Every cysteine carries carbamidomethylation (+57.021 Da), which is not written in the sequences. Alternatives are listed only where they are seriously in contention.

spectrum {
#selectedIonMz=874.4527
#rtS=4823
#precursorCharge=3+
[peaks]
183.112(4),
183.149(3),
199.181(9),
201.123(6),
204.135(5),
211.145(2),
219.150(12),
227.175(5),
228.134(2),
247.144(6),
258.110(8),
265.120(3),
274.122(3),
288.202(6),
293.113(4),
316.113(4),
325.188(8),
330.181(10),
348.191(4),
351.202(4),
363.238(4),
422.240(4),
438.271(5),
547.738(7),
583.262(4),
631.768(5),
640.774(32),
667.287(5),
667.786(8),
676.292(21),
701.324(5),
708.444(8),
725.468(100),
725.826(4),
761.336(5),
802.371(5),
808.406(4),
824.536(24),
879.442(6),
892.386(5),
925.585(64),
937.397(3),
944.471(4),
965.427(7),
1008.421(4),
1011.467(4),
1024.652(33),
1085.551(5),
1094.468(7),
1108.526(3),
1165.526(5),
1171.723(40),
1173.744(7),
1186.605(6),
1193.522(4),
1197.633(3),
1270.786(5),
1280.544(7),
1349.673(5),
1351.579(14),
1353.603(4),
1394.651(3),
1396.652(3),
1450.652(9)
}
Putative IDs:
1. ASGQNDKTYEADAVFVTVPLNILR [90%]
PTMs: none; Chemical formula: C116H185N31O38; Organism: Dreissena polymorpha; Precursor neutral mass: 2620.336 Da; Order taken from the database: A1-K7, P19-I22, L23-R24
Assignments:
183.112: internal VT-H2O
183.149: internal PL-CO
199.181: internal IL-CO
201.123: internal VT
211.145: internal PL
219.150: internal VF-CO
227.175: internal IL
228.134: internal LN
247.144: internal VF
258.110: internal ADA
265.120: internal TY
288.202: y2
293.113: internal YE
316.113: internal EAD
325.188: internal PLN
330.181: internal FVT-H2O
348.191: internal FVT
363.238: y6(2+)
438.271: internal PLNI
547.738: b10(2+)
583.262: b11(2+)
631.768: b12-H2O(2+)
640.774: b12(2+)
667.287: b13-H2O(2+)
667.786: b13-NH3(2+)
676.292: b13(2+)
701.324: b7
708.444: y6-NH3
725.468: y6
725.826: b14(2+)
802.371: b8
824.536: y7
925.585: y8
965.427: b9
1024.652: y9
1094.468: b10
1165.526: b11
1171.723: y10
1270.786: y11
1280.544: b12
1351.579: b13
1450.652: b14

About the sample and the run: Sample organism: Dreissena polymorpha. Proteolytic enzyme: trypsin. Acquisition instrument: Q Exactive.